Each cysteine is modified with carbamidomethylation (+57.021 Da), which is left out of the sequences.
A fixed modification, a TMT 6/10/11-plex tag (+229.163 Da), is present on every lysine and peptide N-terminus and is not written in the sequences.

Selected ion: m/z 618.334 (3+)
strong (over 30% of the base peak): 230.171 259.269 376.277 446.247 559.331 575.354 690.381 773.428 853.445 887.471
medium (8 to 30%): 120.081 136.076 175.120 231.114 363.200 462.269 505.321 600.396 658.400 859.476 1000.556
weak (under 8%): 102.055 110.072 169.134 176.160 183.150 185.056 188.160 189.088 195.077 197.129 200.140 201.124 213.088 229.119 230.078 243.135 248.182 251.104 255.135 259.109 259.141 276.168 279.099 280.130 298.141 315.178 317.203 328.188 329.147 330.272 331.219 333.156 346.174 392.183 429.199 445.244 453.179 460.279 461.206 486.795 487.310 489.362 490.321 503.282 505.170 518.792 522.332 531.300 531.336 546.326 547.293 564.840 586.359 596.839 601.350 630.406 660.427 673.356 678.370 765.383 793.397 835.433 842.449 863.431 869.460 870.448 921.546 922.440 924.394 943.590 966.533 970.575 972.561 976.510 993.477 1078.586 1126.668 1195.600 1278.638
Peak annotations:
| m/z | ion |
|---|---|
| 175.120 | y(1) |
| 276.168 | y(2) |
| 363.200 | y(3) |
| 462.269 | y(4) |
| 575.354 | y(5) |
| 690.381 | y(6) |
| 853.445 | y(7) |
| 966.533 | y(8) |
| 1195.600 | y(10) |
| 331.219 | b(1) |
| 446.247 | b(2) |
| 559.331 | b(3) |
| 658.400 | b(4) |
| 773.428 | b(5) |
| 887.471 | b(6) |
| 1000.556 | b(7) |
| 1278.638 | b(9) |
| 259.141 | y(2)-NH3 |
| 346.174 | y(3)-NH3 |
| 445.244 | y(4)-NH3 |
| 673.356 | y(6)-NH3 |
| 835.433 | y(7)-H2O |
| 869.460 | b(6)-H2O |
| 870.448 | b(6)-NH3 |
| 531.336 | a(3) |
| 630.406 | a(4) |
| 859.476 | a(6) |
| 972.561 | a(7) |
| 189.088 | internal ST |
| 201.124 | internal N[Deamidated]L-CO |
| 229.119 | internal N[Deamidated]L |
| 230.078 | internal N[Deamidated]N |
| 251.104 | internal YD-CO |
| 279.099 | internal YD |
| 328.188 | internal N[Deamidated]LV |
| 329.147 | internal VN[Deamidated]N |
| 392.183 | internal IYD |
| 136.076 | imm. Y |
| 230.171 | whole tag |
Candidate: TN[Deamidated]LVN[Deamidated]NIYDLVSTR (confidence 98%)
PTMs: deamidation on N2 and deamidation on N5
Formula: C78[13C]4H134N19[15N]O28
Monoisotopic mass: 1851.9781 Da
Cleavages seen: 13 of 13
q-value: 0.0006
Protein match: Putative sporulation-specific glycosylase YdhD (ydhD, O05495)
Organism: Bacillus subtilis
Precursor neutral mass: 1851.980 Da
Residues the ladder does not order: none

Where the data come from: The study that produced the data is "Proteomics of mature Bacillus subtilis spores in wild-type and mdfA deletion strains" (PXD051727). Sample organism: Bacillus subtilis PY79. Recorded for this sample: strain: PY79; material: mature spores; extract: high pH reversed-phase peptide fraction; fraction: 3. Peptides were produced with trypsin as the protease. Source instrument: Orbitrap Fusion.